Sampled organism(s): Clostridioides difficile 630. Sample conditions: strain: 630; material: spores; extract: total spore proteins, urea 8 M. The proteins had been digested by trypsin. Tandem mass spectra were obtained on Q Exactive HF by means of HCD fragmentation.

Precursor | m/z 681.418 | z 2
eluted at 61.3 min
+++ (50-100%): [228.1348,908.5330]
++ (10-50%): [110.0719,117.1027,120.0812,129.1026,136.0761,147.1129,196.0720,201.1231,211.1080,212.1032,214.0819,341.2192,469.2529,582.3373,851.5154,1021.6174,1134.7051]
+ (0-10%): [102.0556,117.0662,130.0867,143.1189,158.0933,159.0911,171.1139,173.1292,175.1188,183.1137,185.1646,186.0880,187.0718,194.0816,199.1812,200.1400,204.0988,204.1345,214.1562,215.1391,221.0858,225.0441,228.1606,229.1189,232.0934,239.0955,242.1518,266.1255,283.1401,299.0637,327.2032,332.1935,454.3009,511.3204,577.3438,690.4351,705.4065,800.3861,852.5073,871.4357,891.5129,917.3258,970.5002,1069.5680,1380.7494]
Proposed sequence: VQLIGGIVIHQGK
Certainty: 50%
Next best: VQLIGGIVLHQGK (prob. 50%)
The sequence fits with Ile and with Leu.
Precursor neutral mass: 1360.821 Da
Marked peaks for the first candidate: b2 at 228.1348; y9 at 908.5330; b3 at 341.2192; y10 at 1021.6174; y11 at 1134.7051; y4 at 469.2529; b2-NH3 at 211.1080; y1-H2O at 129.1026; imm H at 110.0719; y1 at 147.1129; y5 at 582.3373; y8 at 851.5154; internal QG at 186.0880; y1-NH3 at 130.0867; y3 at 332.1935; internal HQ at 266.1255; internal GGIV at 327.2032; internal IG at 171.1139; internal QL-CO at 214.1562; a2 at 200.1400; y2 at 204.1345; y9-NH3 at 891.5129; internal QG-CO at 158.0933; internal QL at 242.1518; internal IG-CO at 143.1189; b5 at 511.3204; b4 at 454.3009